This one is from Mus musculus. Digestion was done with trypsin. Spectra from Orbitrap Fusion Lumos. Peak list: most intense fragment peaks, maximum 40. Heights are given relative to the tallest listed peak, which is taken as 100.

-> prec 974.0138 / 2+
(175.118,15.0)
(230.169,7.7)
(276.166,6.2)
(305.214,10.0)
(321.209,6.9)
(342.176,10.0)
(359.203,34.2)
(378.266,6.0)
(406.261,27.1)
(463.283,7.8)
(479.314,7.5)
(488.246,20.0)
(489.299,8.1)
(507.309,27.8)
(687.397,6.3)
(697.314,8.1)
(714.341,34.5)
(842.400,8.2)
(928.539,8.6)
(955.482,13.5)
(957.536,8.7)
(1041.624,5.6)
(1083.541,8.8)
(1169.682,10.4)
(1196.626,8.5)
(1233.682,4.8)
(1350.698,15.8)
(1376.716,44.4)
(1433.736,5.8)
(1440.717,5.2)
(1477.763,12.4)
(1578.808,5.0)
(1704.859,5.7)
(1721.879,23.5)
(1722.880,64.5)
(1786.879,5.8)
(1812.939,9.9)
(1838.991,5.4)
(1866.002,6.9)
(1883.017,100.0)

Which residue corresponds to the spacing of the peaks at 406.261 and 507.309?
The two peaks differ by 101.048; this matches threonine (T), residue mass 101.048.

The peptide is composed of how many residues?
The peptide has 14 residues.

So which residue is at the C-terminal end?
Arginine [R].

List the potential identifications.
[+304.2071]-TTPM[+15.9949]LQLQPEEPSR (prob. 0.99)

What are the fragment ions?
175.12 = y1, 305.21 = tag ion, 342.18 = y3-NH3, 359.20 = y3, 378.27 = a1, 406.26 = b1, 479.31 = a2, 488.25 = y4, 489.30 = b2-H2O, 507.31 = b2, 687.40 = b4-CH4SO, 697.31 = y6-NH3, 714.34 = y6, 842.40 = y7, 928.54 = b6-CH4SO, 955.48 = y8, 1041.62 = b7-CH4SO, 1083.54 = y9, 1169.68 = b8-CH4SO, 1196.63 = y10, 1233.68 = b8, 1376.72 = y12-CH4SO, 1440.72 = y12, 1477.76 = y13-CH4SO